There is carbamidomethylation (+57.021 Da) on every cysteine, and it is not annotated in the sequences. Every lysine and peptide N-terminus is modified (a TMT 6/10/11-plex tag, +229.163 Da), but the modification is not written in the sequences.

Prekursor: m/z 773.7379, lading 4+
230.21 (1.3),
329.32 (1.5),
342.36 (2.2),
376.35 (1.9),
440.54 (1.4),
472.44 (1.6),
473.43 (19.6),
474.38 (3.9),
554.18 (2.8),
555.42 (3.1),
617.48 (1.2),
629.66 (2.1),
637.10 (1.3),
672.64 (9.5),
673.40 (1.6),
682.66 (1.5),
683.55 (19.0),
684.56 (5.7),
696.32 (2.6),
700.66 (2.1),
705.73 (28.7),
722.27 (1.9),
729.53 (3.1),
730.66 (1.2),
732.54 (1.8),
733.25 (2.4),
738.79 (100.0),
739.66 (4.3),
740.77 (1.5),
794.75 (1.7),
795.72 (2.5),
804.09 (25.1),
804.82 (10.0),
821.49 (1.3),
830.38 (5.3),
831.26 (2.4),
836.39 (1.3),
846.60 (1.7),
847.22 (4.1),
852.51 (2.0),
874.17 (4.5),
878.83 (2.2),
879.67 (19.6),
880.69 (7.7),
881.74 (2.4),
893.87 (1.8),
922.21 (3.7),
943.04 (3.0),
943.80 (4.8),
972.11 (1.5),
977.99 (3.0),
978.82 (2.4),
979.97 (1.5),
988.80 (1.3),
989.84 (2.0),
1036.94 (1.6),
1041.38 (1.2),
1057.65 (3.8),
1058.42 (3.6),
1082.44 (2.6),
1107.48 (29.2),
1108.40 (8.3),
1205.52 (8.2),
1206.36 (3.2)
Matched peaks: 473.43 y2+ +PK, 683.55 y4+ +PI, 342.36 y4++, 879.67 y6+ +PV, 329.32 b1+ +V, 555.42 b3+ +PE, 943.80 b11++, 672.64 b12+++ +E, 1057.65 b13++ +V, 705.73 b13+++, 1107.48 b14++ +V, 738.79 b14+++, 1205.52 b16++ +PV, 804.09 b16+++, 474.38 y2+ M+1, 684.56 y4+ M+1, 880.69 y6+ M+1
Possible sequences:
1. VPEPPKKPVPEEVVPVPIPK: almost certain
Elemental formula: C136[13C]16H251N27[15N]4O35; Precursor error: -0.2 ppm; Cleavages seen: 8 of 19; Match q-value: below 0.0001; Neutral mass: 3090.922 Da; Residues the ladder does not order: P2-E3, P4-E11, P15-V16, P17-I18, P19-K20

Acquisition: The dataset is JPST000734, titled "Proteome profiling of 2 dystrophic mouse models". The sample analysed here came from Mus musculus. The sample: strain: C57BL/6 background; material: tibialis anterior muscle; health: mixed: healthy and Duchenne muscular dystrophy models; time: 16 weeks of age; multiplexed genotypes: wild type, mdx, mdx52 (3 mice each). Proteins were cut into peptides with trypsin. For these measurements the instrument was Q Exactive and fragmentation was done by CID. Fragments were measured at unit resolution, so match them within 0.5 m/z.